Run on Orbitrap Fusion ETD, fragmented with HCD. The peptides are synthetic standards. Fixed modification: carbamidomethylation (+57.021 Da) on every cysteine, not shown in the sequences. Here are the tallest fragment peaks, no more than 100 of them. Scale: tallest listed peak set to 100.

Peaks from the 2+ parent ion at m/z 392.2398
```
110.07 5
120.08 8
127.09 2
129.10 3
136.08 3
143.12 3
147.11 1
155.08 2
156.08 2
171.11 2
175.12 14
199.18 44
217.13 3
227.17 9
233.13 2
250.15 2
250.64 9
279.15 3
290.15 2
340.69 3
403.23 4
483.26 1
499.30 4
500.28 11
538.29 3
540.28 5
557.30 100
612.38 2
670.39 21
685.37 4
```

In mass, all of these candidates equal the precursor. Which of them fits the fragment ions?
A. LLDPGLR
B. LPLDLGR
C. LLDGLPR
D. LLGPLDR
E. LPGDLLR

Select D (LLGPLDR). Matches among the b and y ions: 5 for A, 2 for B, 5 for C, 9 for D and 2 for E.

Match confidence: 0.98
Peak assignments:
175.12,y1
290.15,y2
403.23,y3
500.28,y4
250.64,y4++
557.30,y5
279.15,y5++
670.39,y6
227.17,b2
483.26,y4-NH3
540.28,y5-NH3
199.18,a2
127.09,int. GP-CO
143.12,int. LG-CO
155.08,int. GP
171.11,int. LG